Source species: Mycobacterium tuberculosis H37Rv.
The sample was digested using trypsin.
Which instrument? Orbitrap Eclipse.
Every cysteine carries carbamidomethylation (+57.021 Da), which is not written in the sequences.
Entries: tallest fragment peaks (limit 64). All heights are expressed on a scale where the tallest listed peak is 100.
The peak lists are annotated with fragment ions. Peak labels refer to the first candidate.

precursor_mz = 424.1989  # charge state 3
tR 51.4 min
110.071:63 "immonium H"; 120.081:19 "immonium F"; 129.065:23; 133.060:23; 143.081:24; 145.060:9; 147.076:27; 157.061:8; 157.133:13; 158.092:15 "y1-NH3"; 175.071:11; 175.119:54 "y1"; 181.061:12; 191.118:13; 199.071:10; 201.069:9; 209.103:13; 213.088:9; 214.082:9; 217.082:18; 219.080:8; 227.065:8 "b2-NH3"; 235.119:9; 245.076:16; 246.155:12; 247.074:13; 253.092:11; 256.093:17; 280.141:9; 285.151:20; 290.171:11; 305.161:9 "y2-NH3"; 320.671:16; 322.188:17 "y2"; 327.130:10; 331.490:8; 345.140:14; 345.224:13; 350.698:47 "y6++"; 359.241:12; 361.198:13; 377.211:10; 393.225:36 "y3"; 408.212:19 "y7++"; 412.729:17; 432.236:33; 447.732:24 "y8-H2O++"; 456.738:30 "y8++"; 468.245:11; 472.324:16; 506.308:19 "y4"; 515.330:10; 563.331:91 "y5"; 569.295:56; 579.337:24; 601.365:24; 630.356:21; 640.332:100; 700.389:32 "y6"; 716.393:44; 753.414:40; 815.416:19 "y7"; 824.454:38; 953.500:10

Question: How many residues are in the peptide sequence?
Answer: Residue count: 11.

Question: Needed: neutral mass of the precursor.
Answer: The value is 1269.575 Da, the product of (m/z − 1.00728) and 3.

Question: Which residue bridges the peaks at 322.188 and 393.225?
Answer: The step is 71.037; alanine (A) has residue mass 71.037 and matches it.

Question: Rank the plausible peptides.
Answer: {"DQDPDHGLAFR": "99%"}
Probably mixed in: MDEILAR/2 at m/z 424.22, with y2 246.155, b2 247.074, y3 359.241, y4 472.324, y5 601.365, y6 716.393